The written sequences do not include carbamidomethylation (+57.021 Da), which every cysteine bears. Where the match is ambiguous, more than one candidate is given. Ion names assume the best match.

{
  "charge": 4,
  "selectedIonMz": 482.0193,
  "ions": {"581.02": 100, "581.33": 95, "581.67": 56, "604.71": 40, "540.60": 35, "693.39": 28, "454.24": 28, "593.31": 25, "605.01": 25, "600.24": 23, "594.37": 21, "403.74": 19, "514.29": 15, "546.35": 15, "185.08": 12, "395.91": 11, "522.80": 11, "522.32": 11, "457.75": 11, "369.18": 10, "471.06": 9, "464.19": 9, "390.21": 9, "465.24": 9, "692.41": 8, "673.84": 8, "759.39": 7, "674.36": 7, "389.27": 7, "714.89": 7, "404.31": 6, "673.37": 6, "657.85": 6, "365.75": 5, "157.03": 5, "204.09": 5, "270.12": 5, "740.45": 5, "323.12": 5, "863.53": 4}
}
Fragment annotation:
m/z 581.02: y16+++
m/z 604.71: y17+++
m/z 593.31: y11++ or b6-H2O+
m/z 185.08: b2+
m/z 395.91: y11+++
m/z 522.32: y9++
m/z 457.75: y8++
m/z 657.85: y12++
m/z 157.03: a2+
m/z 740.45: b7+
Assignment: LAAEILEAAENRGNAVRK 90%
Monoisotopic mass: 1924.0490 Da
Share of listed intensity explained: 31%
Backbone bonds with an ion: 6 of 17
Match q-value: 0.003
Species: Acidithiobacillus caldus
Observed mass: 1924.048 Da
Order taken from the database: A3-L6, N11-K18

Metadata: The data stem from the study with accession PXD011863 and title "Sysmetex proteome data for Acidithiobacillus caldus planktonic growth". Source organism: Acidithiobacillus caldus. Conditions of this sample: material: planktonic cells. Peptides were generated by digestion with trypsin. Source instrument: LTQ Orbitrap Elite. MS2 resolution: low (0.5 m/z tolerance).